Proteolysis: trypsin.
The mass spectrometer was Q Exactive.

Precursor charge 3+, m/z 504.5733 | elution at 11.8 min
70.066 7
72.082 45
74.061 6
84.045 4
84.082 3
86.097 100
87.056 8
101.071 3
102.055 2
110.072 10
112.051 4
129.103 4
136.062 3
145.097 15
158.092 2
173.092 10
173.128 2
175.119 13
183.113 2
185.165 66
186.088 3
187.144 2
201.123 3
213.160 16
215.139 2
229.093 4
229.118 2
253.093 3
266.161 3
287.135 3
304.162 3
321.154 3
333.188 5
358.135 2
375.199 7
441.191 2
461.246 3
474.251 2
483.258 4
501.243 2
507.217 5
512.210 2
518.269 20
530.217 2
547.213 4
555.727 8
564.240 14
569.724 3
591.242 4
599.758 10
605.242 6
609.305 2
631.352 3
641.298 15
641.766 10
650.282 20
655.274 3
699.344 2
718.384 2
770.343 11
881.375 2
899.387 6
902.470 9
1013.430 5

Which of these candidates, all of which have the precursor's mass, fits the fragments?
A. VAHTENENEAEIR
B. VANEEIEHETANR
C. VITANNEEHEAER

VITANNEEHEAER, listed as C. Totals of matched b and y ions: 1 for A, 2 for B and 13 for C.

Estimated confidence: very strong
Labelled peaks:
immonium V	72.08
immonium T	74.06
immonium E-H2O	84.05
immonium L/I	86.10
immonium N	87.06
immonium E	102.06
immonium H	110.07
TA-CO internal	145.10
y1-NH3	158.09
TA internal	173.09
y1	175.12
a2	185.17
AN internal	186.09
IT-CO internal	187.14
b2	213.16
IT internal	215.14
NN internal	229.09
y2-NH3	287.14
y2	304.16
y5^2	321.15
NNE internal	358.14
y3	375.20
y7-H2O^2	441.19
y8^2	507.22
y9-NH3^2	555.73
y9^2	564.24
y10-NH3^2	591.24
y10^2	599.76
y5	641.30
y11-NH3^2	641.77
y11^2	650.28
y6	770.34
y7-H2O	881.38
y7	899.39
y8	1013.43